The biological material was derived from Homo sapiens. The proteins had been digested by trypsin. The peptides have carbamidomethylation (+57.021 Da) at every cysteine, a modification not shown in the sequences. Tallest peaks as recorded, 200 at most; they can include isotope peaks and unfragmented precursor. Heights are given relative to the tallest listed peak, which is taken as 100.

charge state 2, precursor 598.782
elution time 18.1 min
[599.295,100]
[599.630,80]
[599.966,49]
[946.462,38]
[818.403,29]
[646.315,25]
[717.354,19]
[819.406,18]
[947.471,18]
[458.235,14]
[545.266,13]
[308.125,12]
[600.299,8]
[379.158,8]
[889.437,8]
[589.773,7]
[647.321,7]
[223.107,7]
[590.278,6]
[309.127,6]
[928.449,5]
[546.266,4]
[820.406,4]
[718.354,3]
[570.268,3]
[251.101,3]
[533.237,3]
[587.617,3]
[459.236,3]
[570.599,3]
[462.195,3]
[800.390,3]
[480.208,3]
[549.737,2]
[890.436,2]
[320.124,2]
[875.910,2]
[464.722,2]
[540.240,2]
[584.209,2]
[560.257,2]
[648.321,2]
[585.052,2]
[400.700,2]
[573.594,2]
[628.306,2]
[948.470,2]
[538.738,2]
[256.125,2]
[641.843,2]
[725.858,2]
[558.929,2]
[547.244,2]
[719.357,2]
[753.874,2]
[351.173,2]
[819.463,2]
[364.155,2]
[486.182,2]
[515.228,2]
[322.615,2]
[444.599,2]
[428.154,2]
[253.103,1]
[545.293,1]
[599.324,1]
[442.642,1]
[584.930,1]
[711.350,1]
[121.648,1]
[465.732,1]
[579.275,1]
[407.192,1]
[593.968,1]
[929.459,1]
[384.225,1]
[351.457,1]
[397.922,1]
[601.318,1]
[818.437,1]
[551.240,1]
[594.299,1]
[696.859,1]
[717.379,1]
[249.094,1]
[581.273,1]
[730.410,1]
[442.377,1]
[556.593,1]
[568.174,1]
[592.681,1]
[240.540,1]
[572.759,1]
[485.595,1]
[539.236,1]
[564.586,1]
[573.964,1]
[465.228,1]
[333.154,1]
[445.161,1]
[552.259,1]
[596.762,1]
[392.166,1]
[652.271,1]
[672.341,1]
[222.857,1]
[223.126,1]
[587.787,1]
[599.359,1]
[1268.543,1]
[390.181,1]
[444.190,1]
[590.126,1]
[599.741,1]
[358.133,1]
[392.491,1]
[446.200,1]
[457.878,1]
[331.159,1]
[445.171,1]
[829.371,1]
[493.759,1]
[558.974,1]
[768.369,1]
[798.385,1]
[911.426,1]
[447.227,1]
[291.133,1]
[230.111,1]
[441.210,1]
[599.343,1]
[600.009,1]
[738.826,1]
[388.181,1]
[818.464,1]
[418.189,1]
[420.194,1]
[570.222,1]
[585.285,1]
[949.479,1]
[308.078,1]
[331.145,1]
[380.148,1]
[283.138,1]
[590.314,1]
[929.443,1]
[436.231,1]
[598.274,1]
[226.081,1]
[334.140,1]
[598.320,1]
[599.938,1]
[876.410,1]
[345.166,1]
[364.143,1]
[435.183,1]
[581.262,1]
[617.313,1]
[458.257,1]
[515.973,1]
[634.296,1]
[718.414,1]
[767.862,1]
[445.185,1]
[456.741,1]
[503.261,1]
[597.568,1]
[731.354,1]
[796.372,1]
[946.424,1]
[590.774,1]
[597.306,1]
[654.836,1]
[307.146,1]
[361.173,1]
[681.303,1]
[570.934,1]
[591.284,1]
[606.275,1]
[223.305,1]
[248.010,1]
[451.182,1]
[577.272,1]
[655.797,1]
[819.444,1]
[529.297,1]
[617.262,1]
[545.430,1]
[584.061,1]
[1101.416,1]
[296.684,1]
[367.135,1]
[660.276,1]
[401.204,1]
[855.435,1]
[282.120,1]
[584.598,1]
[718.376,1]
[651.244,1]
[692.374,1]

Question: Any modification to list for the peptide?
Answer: None to report.

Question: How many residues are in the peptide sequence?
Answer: Length: 12 residues.

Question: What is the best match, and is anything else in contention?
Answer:
#1 SYGATATSPGER - 99%

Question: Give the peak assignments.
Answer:
223.107	a2
230.111	internal-GAT
251.101	b2
308.125	b3
309.127	b3 13C
361.173	internal-TATS
379.158	b4
400.700	y8-H2O(2+)
401.204	y8-H2O(2+) 13C
441.210	y4-NH3
458.235	y4
459.236	y4 13C
462.195	b5-H2O
464.722	y10-H2O(2+)
465.228	y10-H2O(2+) 13C
465.732	y10-H2O(2+) 13C2
480.208	b5
533.237	b6-H2O
545.266	y5
546.266	y5 13C
551.240	b6
589.773	precursor-H2O(2+)
590.278	precursor-H2O(2+) 13C
628.306	y6-H2O
646.315	y6
647.321	y6 13C
648.321	y6 13C2
717.354	y7
718.354	y7 13C
719.357	y7 13C2
800.390	y8-H2O
818.403	y8
819.406	y8 13C
820.406	y8 13C2
889.437	y9
890.436	y9 13C
928.449	y10-H2O
929.459	y10-H2O 13C
946.462	y10
947.471	y10 13C
948.470	y10 13C2
949.479	y10 13C3

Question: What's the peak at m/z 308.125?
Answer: Identity of m/z 308.125: b3 - the first 3 residues (SYG), charge 1+.

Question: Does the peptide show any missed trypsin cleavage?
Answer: Zero.

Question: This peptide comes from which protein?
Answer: Adenosine 3'-phospho 5'-phosphosulfate transporter 1 (SLC35B2, Q8TB61), residues 137 to 148.